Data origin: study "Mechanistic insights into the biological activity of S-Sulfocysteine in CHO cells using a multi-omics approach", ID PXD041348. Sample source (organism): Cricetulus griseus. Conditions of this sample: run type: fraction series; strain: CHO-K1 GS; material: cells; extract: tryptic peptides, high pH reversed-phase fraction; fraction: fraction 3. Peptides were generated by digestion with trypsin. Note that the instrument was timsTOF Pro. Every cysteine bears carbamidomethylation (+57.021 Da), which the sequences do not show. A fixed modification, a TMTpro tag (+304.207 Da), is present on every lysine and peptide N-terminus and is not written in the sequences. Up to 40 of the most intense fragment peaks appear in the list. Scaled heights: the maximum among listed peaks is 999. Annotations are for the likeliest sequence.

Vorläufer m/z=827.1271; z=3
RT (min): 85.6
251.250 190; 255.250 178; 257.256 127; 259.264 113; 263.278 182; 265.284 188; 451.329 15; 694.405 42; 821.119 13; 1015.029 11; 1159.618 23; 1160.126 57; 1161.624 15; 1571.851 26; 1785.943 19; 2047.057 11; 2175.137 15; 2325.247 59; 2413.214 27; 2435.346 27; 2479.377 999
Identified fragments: y4 (694.405), b8 (1159.618), b12 (1571.851), b14 +TL (1785.943), b17++ +GGE (1015.029), precursor-H2O+++ (821.119), precursor (2479.377)
Peptide: ANQSRPNSVALETLGGEK (confidence 60%); or something else (confidence 40%)